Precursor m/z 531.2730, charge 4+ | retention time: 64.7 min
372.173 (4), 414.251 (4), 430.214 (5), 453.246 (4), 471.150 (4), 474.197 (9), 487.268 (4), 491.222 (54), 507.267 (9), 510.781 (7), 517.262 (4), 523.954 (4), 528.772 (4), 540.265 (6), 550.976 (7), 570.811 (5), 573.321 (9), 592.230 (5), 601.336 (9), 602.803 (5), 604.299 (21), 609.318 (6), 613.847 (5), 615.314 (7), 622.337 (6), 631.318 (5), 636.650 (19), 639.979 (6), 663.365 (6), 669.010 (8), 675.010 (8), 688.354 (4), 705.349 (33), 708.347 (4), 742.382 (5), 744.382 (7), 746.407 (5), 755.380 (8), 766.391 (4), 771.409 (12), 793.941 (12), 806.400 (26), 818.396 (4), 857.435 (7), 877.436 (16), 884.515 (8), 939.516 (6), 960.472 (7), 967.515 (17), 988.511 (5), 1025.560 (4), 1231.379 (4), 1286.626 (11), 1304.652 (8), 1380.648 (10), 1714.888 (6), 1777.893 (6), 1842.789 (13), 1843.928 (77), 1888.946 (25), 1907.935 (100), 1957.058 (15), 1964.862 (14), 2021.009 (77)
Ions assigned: 491.222 y4; 604.299 y5; 705.349 y6; 806.400 y7; 877.436 y8; 1380.648 y12; 1907.935 y16; 636.650 y16(3+); 2021.009 y17; 857.435 b7; 474.197 y4-NH3; 430.214 y8-H2O(2+); 960.472 y9-CH4SO; 967.515 b8-H2O; 1843.928 b16-NH3; 372.173 int. IEE
Plausible peptides:
1. TIEELRDKIM[Oxidation]ATTIDNSR - fairly high
Error: -5.0 ppm | Bonds covered: 9 of 17 | Species: Homo sapiens | Measured neutral mass: 2121.063 Da

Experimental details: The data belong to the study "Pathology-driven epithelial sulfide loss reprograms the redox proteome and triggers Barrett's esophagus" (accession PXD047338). Sample species: Homo sapiens. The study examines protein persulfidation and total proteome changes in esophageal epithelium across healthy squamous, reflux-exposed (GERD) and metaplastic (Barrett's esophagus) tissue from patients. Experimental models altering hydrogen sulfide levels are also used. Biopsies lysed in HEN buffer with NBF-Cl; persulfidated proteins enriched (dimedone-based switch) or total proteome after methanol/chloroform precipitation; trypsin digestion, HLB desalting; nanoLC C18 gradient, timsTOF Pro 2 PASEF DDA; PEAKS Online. Sample conditions: material: esophageal biopsy. The sample was digested using trypsin. Run on timsTOF Pro 2.